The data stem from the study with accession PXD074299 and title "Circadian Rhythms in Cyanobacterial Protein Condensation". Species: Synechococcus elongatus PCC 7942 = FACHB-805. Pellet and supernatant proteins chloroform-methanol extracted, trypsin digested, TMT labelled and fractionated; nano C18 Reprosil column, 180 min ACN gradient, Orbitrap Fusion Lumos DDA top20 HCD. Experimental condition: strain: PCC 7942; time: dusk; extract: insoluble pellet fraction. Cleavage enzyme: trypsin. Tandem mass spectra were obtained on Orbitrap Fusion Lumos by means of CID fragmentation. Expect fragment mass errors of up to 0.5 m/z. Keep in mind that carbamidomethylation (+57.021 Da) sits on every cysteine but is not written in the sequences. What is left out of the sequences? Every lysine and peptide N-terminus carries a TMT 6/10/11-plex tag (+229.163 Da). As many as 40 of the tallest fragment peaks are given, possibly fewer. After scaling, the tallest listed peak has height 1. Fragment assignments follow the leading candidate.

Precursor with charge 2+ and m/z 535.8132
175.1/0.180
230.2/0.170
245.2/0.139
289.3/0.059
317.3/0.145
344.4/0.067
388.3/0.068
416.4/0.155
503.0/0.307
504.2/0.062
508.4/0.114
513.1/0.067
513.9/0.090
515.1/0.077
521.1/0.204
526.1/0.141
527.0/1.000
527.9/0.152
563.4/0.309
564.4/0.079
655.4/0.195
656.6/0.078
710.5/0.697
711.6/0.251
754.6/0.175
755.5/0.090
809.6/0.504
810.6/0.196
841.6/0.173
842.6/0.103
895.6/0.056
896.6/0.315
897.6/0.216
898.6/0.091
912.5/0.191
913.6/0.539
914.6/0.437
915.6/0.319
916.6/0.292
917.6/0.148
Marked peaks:
m/z 175.1: y_1
m/z 508.4: y_4
m/z 655.4: y_5
m/z 754.6: y_6
m/z 317.3: b_1
m/z 416.4: b_2
m/z 563.4: b_3
m/z 710.5: b_4
m/z 809.6: b_5
m/z 896.6: b_6
m/z 245.2: y_2-NH3
m/z 344.4: y_3-NH3
m/z 289.3: a_1
m/z 388.3: a_2
m/z 527.0: p-H2O 2+
m/z 564.4: b_3 isotope
m/z 656.6: y_5 isotope
m/z 711.6: b_4 isotope
m/z 755.5: y_6 isotope
m/z 810.6: b_5 isotope
m/z 897.6: b_6 isotope
Possible sequences:
1. SVFFVSR (confidence 99%)
Modified residues: only the fixed ones | Molecular formula: C48[13C]4H80N11[15N]O12 | Monoisotopic mass: 1069.6123 Da | Mass error: -0.4 ppm | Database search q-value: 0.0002 | Source protein: DUF3370 domain-containing protein (Synpcc7942_1482, Q31N57) | Precursor neutral mass: 1069.612 Da